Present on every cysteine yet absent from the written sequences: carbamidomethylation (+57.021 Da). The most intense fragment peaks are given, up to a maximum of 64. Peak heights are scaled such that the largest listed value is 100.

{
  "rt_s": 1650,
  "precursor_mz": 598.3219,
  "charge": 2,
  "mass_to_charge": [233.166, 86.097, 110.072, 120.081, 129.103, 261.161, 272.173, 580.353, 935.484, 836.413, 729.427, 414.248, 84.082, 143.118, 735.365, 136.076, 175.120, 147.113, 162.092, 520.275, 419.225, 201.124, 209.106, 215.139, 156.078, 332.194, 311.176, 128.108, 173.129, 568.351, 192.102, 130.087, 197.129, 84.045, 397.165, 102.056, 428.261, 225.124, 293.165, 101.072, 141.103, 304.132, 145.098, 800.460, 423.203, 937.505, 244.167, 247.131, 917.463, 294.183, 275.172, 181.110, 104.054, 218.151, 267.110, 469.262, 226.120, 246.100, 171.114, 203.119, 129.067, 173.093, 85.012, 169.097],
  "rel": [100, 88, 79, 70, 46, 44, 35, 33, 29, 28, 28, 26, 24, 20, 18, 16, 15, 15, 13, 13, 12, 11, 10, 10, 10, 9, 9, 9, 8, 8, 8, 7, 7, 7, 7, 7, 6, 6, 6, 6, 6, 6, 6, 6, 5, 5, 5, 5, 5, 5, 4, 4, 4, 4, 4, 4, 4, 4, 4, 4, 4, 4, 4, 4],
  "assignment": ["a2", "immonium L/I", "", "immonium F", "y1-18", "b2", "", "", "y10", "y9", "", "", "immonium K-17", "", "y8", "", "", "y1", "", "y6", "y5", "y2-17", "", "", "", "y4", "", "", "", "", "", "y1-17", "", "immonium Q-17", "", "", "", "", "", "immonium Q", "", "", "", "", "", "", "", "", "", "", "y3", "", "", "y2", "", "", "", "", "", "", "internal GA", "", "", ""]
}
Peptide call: FIVTSQTSGGAK [high, 99%]
Precursor mass error: +4.0 ppm
Intensity explained: 53%
Bonds covered: 9 of 11
Measured neutral mass: 1194.629 Da

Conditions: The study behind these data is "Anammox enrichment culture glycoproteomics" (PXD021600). Species in the dataset: Candidatus Kuenenia stuttgartensis and Candidatus Brocadia sapporoensis. Digestion of the proteins employed trypsin. Precursors were fragmented using HCD; instrument: Q Exactive.